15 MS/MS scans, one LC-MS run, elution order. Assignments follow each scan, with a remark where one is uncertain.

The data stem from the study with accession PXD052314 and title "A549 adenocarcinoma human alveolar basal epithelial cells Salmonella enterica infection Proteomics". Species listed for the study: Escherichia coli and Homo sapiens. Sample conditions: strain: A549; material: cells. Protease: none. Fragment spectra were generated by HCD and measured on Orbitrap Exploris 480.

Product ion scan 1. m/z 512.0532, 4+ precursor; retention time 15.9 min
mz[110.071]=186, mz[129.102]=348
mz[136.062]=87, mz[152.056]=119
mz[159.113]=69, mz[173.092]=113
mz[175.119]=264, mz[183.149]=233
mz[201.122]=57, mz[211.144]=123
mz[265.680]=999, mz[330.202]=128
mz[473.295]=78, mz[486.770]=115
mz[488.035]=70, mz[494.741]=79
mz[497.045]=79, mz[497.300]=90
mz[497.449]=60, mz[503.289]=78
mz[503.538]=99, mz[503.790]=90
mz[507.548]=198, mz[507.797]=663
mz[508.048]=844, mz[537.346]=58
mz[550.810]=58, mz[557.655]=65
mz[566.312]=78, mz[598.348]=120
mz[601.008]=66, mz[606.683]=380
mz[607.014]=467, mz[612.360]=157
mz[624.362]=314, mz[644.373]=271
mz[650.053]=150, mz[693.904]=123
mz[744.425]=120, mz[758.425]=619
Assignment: PLFFRKRKPSEEARKR [0.90]
Mass error: +1.5 ppm
Explained intensity: 62%
Stretches of unproven order: F3-R7, P9-E11, A13-K15
Peak annotations: y4++ at 265.680, p-NH3++++ M+1 at 508.048, p-NH3++++ at 507.797, b12++ at 758.425, b15+++ at 624.362, y1 at 175.119, a2 at 183.149, p-H2O++++ at 507.548, y14+++ at 612.360, y15+++ at 650.053, y5++ at 330.202, b2 at 211.144, b11++ at 693.904, y8++ at 486.770, b7++ at 473.295, b8++ at 537.346, y9++ at 550.810

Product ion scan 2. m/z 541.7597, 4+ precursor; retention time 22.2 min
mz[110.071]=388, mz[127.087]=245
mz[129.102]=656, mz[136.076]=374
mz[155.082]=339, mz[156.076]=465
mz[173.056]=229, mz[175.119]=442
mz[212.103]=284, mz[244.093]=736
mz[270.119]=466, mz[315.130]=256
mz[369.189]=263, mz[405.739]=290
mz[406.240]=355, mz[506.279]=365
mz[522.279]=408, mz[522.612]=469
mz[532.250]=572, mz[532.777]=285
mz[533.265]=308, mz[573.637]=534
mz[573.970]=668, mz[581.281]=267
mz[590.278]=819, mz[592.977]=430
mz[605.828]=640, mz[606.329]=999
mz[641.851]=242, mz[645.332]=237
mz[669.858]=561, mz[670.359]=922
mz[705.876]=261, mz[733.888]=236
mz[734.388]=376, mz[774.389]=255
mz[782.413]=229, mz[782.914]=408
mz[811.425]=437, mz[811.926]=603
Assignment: RNPHAAKDSSDPNELYVNH [0.90]
Mass error: +0.2 ppm
Explained intensity: 21%
Stretches of unproven order: R1-D11, P12-E14
Peak annotations: b11++ at 590.278, y4 at 532.250, y2 at 270.119, y1 at 156.076, immonium H at 110.071, immonium Y at 136.076, y3 at 369.189, y5 at 645.332

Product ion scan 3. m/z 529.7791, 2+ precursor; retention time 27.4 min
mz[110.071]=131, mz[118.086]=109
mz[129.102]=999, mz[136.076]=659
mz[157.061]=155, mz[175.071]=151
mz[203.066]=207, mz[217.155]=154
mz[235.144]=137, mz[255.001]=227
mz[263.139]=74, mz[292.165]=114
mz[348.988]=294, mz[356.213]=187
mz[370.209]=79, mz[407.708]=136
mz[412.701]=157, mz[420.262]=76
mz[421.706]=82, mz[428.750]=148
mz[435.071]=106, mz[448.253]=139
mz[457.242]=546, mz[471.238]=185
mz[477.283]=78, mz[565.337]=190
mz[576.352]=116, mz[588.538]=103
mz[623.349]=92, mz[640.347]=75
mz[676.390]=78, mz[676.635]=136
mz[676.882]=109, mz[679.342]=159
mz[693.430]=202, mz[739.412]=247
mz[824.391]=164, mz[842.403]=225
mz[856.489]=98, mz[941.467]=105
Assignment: SDYKGKYVV [0.99]
Mass error: -0.7 ppm
Explained intensity: 48%
Stretches of unproven order: S1-D2, G5-K6
Peak annotations: immonium Y at 136.076, b7 at 842.403, b2 at 203.066, y6 at 693.430, y5 at 565.337, b8++ at 471.238, b7-H2O at 824.391, b6 at 679.342, b7-H2O++ at 412.701, y2 at 217.155, a2 at 175.071, y7++ at 428.750, int. GKYV at 448.253, int. YV-CO at 235.144, int. YK at 292.165, y1 at 118.086, b8 at 941.467, y7 at 856.489, b7++ at 421.706, int. YKGK at 477.283, int. YV at 263.139

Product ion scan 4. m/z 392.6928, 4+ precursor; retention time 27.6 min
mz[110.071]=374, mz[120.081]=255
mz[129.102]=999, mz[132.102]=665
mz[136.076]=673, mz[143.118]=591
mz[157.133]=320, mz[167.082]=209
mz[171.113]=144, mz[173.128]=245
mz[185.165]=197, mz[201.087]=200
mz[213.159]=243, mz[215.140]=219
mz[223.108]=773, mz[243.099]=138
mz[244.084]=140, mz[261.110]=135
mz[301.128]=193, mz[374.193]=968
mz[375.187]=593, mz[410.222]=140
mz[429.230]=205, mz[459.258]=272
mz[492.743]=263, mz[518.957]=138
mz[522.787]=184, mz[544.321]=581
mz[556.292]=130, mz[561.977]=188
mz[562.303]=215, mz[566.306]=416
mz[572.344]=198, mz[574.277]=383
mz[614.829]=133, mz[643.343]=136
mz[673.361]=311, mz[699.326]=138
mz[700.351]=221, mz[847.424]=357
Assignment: AVSYYHFHRMEK [0.90]
Mass error: +1.2 ppm
Explained intensity: 34%
Stretches of unproven order: A1-V2, S3-Y4, H8-K12
Peak annotations: y1-H2O at 129.102, immonium Y at 136.076, a2 at 143.118, y8++ at 574.277, immonium H at 110.071, y6 at 847.424, y7++ at 492.743, immonium F at 120.081, y5 at 700.351, b2 at 171.113, y10++ at 699.326

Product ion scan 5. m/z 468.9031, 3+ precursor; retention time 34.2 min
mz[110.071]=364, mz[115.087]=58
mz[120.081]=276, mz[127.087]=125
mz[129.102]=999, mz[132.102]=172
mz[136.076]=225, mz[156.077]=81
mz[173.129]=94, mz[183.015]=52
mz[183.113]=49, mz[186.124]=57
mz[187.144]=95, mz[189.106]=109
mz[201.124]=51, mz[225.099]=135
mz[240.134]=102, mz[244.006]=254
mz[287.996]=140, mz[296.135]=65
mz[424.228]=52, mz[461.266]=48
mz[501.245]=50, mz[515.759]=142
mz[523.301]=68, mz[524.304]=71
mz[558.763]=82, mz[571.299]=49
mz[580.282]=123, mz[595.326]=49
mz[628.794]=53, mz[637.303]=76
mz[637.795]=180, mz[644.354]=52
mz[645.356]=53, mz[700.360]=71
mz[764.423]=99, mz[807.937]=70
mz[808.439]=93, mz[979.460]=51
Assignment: ASHKVKEFCENL [0.99]
Mass error: +0.5 ppm
Explained intensity: 28%
Stretches of unproven order: A1-H3, K6-C9
Peak annotations: immonium H at 110.071, immonium F at 120.081, y1 at 132.102, b9++ at 515.759, b10++ at 580.282, b11++ at 637.303, b5 at 523.301, b3 at 296.135, b11-NH3++ at 628.794, b4 at 424.228

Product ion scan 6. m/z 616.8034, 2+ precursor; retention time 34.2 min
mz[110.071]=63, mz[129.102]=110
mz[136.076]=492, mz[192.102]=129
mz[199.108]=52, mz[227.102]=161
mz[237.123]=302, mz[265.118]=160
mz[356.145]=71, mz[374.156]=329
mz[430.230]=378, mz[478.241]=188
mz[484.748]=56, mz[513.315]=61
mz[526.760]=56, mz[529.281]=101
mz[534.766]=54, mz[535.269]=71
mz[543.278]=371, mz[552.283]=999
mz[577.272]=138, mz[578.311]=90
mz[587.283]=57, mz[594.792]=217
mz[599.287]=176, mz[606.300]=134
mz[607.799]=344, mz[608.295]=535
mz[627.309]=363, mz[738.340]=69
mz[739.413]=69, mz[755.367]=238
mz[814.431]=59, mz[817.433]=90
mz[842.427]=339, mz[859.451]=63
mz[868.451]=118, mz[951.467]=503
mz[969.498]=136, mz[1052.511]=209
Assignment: YTGRQPRPEE [0.99]
Mass error: -1.9 ppm
Explained intensity: 68%
Stretches of unproven order: G3-R4, P6-R7, P8-E9
Peak annotations: p-NH3++ at 608.295, y8-NH3 at 951.467, immonium Y at 136.076, b7++ at 430.230, b9++ at 543.278, y5 at 627.309, p-H2O++ at 607.799, b7-NH3 at 842.427, y3 at 374.156, a2 at 237.123, y6 at 755.367, y9-NH3 at 1052.511, b4 at 478.241, int. PE at 227.102, b2 at 265.118, b5 at 606.300, y3-H2O at 356.145, y9++ at 535.269, y6-NH3 at 738.340, b7 at 859.451, y9-NH3++ at 526.760, y8++ at 484.748, b9-NH3++ at 534.766, int. PE-CO at 199.108

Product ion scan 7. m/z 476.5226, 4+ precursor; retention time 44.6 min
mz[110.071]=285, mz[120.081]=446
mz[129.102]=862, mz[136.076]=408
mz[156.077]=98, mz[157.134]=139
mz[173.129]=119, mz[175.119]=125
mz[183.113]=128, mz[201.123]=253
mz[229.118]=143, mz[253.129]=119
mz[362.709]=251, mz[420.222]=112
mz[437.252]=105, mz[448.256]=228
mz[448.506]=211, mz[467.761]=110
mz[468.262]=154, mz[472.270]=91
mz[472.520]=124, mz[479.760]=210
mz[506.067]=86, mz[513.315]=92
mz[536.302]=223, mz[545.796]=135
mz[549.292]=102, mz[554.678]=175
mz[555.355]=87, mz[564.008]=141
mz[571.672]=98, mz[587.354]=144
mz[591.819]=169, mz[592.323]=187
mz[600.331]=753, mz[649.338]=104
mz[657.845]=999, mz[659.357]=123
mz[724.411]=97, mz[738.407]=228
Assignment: KLWSNSHRPELVRPAL [0.60]
Peak annotations: immonium H at 110.071, y13++ at 738.407, y15+++ at 592.323, p-NH3++++ M+1 at 472.520, p-NH3++++ at 472.270, y5 at 555.355

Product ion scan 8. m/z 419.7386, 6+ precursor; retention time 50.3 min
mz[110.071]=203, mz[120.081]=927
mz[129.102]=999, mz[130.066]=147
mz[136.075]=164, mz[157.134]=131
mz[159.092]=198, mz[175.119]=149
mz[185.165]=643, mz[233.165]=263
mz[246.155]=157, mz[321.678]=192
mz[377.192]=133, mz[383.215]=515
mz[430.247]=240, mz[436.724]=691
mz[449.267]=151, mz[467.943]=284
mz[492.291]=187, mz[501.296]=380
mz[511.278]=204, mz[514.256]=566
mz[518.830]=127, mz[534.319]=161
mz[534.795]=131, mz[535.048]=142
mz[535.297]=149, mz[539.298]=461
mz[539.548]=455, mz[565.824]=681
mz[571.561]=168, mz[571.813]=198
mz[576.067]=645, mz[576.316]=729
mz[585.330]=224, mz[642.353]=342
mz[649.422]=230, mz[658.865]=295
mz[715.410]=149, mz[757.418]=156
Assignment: VIFINTRRKVDWLTEKMHAR [0.45]; or VIFLNTRRKVDWLTEKMHAR [0.45]
The I/L forms fit the peaks equally well.
Peak annotations (top candidate): immonium F at 120.081, y7++ at 436.724, a2 at 185.165, y4 at 514.256, y3 at 383.215, y5 at 642.353, immonium H at 110.071, immonium W at 159.092, y5++ at 321.678, b8-NH3++ at 492.291, y2 at 246.155, y1 at 175.119, y6-H2O++ at 377.192

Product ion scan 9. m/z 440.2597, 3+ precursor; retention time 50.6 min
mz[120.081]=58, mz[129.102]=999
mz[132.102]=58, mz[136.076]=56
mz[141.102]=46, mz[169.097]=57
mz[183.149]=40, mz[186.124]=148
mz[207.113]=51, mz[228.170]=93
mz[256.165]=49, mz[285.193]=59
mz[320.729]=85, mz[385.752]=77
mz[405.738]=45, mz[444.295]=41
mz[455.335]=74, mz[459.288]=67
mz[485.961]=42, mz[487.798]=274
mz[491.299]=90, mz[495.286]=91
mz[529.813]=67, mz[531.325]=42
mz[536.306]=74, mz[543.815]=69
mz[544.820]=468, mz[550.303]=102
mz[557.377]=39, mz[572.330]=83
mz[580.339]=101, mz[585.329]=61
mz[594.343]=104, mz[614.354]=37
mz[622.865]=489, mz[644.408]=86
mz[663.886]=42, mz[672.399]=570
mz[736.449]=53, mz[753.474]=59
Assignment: KVVKGGSSGKGTTL [0.90]
Mass error: -3.3 ppm
Explained intensity: 9%
Stretches of unproven order: K1-V2, V3-K4, S7-T12
Peak annotations: b13++ at 594.343, b2 at 228.170, b4 at 455.335, b12++ at 543.815, b6++ at 285.193, y1 at 132.102

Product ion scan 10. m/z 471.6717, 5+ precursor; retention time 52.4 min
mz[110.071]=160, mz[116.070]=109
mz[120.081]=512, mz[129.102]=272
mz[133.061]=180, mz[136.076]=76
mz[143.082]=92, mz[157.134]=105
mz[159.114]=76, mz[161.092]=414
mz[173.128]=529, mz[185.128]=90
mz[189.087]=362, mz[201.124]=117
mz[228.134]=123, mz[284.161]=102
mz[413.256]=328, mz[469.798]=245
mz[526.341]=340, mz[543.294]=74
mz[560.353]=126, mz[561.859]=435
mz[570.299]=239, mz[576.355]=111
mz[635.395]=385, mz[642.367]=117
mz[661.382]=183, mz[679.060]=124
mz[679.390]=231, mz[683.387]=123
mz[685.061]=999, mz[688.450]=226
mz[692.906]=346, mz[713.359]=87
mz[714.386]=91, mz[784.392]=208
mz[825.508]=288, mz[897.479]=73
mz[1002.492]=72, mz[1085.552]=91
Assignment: TSIADRLNVDFALIHKERKK [0.99]
Mass error: -0.4 ppm
Explained intensity: 76%
Stretches of unproven order: T1-S2, D5-V9, E17-K20
Peak annotations: y17+++ at 685.061, int. SI-CO at 173.128, immonium F at 120.081, y9++ at 561.859, a2 at 161.092, y10++ at 635.395, b2 at 189.087, y11++ at 692.906, y8++ at 526.341, y6++ at 413.256, y6 at 825.508, y1-H2O at 129.102, y7++ at 469.798, y5 at 688.450, y16+++ at 661.382, immonium H at 110.071, y4 at 560.353, int. LN at 228.134, int. SI at 201.124, int. IA-CO at 157.134, b3-H2O at 284.161, b10 at 1085.552, int. IA at 185.128

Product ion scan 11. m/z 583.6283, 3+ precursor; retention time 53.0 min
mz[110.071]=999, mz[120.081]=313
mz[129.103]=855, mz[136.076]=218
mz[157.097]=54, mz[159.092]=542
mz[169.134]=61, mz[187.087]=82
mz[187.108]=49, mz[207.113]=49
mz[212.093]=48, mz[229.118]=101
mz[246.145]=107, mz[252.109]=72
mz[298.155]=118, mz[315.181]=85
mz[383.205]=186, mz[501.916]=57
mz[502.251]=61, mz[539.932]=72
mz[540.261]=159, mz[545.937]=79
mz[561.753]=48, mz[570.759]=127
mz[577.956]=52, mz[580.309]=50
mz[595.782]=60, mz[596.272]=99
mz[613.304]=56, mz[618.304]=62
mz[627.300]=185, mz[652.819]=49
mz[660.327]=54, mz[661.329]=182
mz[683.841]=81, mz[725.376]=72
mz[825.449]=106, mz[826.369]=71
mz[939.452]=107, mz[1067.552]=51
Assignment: [Acetyl]-AWKSGGASHSELIHNL [0.90]
Mass error: -0.6 ppm
Explained intensity: 51%
Stretches of unproven order: A1-W2, S4-H9, S10-E11, N15-L16
Peak annotations: immonium H at 110.071, immonium W at 159.092, y3 at 383.205, b12++ at 627.300, y13++ at 661.329, b11++ at 570.759, y2 at 246.145, y7 at 825.449, y2-NH3 at 229.118, int. WK at 315.181, b13++ at 683.841, int. HN at 252.109, y14++ at 725.376, p-NH3+++ at 577.956, y13-NH3++ at 652.819, b11-H2O++ at 561.753

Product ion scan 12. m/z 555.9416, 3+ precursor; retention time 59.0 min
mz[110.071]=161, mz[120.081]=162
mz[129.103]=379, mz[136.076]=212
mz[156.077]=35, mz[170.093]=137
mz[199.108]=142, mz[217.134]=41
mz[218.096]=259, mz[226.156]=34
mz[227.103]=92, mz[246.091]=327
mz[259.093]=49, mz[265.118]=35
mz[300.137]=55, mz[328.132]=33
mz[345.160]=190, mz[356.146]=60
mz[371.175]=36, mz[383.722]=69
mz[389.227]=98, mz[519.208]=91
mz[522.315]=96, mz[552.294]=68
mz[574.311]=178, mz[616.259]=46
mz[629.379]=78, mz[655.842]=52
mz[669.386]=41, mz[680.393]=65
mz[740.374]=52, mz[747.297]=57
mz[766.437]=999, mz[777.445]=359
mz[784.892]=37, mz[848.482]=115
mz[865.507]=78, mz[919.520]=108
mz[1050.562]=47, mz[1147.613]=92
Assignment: PEEYPMAAPKVRFM [0.99]
Mass error: -1.5 ppm
Explained intensity: 41%
Stretches of unproven order: V11-M14
Peak annotations: y6 at 777.445, immonium Y at 136.076, y10++ at 574.311, immonium F at 120.081, a2 at 199.108, y7 at 848.482, y8 at 919.520, y6++ at 389.227, b2 at 227.103, y10 at 1147.613, b4 at 519.208, y4 at 552.294, y5 at 680.393, b3 at 356.146, b6 at 747.297, int. PMA at 300.137, y11++ at 655.842, y9 at 1050.562, b5 at 616.259, y13++ at 784.892, int. PMAA at 371.175

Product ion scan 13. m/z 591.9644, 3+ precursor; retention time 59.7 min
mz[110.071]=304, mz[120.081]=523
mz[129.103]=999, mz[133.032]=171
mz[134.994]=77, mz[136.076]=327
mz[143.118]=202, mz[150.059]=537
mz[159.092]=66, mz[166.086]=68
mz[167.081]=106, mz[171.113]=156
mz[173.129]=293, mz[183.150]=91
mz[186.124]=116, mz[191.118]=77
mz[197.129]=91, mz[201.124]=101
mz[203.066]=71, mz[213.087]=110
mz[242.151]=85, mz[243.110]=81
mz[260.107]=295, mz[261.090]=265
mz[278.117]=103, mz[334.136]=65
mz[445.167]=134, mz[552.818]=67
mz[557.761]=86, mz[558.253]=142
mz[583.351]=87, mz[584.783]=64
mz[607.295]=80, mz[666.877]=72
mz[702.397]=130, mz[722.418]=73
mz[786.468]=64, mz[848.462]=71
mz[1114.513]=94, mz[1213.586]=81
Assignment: SDNQLQEGKNVIGLQM [0.90]
Mass error: -0.7 ppm
Explained intensity: 28%
Stretches of unproven order: S1-D2, N3-Q4, Q6-N10, I12-L14
Peak annotations: y1 at 150.059, y2-H2O at 260.107, y2-NH3 at 261.090, b5 at 558.253, b4 at 445.167, y2 at 278.117, b10 at 1114.513, b10++ at 557.761, b11 at 1213.586, b11++ at 607.295, b2 at 203.066

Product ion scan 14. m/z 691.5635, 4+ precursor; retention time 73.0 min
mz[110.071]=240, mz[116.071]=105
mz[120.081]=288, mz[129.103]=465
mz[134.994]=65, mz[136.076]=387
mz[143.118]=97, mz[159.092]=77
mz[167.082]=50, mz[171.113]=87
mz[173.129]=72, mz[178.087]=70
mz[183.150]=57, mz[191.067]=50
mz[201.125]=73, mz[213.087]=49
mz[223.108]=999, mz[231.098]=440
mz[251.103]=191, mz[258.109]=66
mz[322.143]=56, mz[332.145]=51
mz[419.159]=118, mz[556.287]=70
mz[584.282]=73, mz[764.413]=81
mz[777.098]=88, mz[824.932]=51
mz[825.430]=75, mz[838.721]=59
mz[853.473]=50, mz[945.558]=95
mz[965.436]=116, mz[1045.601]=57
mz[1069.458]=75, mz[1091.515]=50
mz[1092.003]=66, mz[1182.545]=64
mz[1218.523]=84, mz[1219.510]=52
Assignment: SYAVEFHPDTGDIIMEFRHADTPD [0.90]
Mass error: -1.2 ppm
Explained intensity: 58%
Stretches of unproven order: S1-Y2, V4-H7, P8-I14, M15-D21, P23-D24
Peak annotations: a2 at 223.108, y2 at 231.098, immonium Y at 136.076, immonium F at 120.081, immonium H at 110.071, b2 at 251.103, y17++ at 965.436, int. AV-CO at 143.118, int. AV at 171.113, y10 at 1218.523, b3 at 322.143, y3 at 332.145, y2-H2O at 213.087

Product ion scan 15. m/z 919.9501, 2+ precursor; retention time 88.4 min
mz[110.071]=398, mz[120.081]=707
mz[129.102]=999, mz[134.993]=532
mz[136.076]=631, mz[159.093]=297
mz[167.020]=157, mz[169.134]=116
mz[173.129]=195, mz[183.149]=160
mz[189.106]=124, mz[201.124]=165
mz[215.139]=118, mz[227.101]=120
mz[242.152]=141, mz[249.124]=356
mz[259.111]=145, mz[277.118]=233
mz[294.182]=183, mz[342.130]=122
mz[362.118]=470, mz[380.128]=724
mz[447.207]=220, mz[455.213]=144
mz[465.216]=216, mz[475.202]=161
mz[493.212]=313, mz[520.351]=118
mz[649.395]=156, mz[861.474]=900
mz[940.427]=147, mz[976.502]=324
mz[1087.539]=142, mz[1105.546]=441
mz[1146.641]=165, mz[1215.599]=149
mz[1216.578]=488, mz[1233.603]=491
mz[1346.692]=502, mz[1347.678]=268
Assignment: EFCIIQEDPDELLFK [0.99]
Mass error: +2.6 ppm
Explained intensity: 69%
Stretches of unproven order: E1-F2, P9-D10, F14-K15
Peak annotations: y1-H2O at 129.102, y7 at 861.474, b3 at 380.128, immonium F at 120.081, y11 at 1346.692, y10 at 1233.603, y10-NH3 at 1216.578, b3-H2O at 362.118, y9 at 1105.546, a2 at 249.124, y8 at 976.502, b4 at 493.212, b2 at 277.118, a4 at 465.216, y2 at 294.182, b4-H2O at 475.202, y5 at 649.395, y10-H2O at 1215.599, b2-H2O at 259.111, int. PDEL at 455.213, y9-H2O at 1087.539, int. IQ at 242.152, int. EDP at 342.130, y4 at 520.351